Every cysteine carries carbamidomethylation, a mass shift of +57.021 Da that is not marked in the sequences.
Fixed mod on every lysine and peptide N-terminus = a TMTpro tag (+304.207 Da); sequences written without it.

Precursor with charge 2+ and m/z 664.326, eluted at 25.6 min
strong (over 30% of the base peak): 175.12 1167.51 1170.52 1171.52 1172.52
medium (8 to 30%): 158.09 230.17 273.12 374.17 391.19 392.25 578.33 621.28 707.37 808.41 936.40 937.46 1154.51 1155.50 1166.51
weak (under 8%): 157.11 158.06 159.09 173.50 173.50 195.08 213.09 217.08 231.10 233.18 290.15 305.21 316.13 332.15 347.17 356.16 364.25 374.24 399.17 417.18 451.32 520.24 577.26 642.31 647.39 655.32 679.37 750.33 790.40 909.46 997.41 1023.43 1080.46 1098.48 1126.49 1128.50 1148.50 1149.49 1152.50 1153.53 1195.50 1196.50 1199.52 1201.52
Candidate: SWETETDR
Estimated probability: 99%
Elemental formula: C50[13C]7H87N13[15N]2O21
Theoretical neutral mass: 1326.6376 Da
Intensity explained: 52%
Peaks accounted for: y1-H2O at 157.11, y1-NH3 at 158.09, imm(W) at 159.09, y1 at 175.12, int. ET-H2O at 213.09, int. TD at 217.08, int. ET at 231.10, y2-NH3 at 273.12, y2 at 290.15, tag ion at 305.21, int. WE at 316.13, int. TET at 332.15, a1 at 364.25, y3-NH3 at 374.17, y3 at 391.19, b1 at 392.25, int. WET-H2O at 399.17, int. WET at 417.18, y4 at 520.24, b2 at 578.33, y5 at 621.28, parent-H2O++ at 655.32, a3 at 679.37, b3 at 707.37, y6 at 750.33, b4-H2O at 790.40, b4 at 808.41, a5 at 909.46, y7 at 936.40, b5 at 937.46, b7 at 1153.53

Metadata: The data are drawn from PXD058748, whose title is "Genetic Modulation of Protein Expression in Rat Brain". The sample under study is from Rattus norvegicus. Conditions of this sample: material: whole brain. Digested with trypsin. Spectra were acquired by HCD fragmentation; the instrument was Orbitrap Fusion.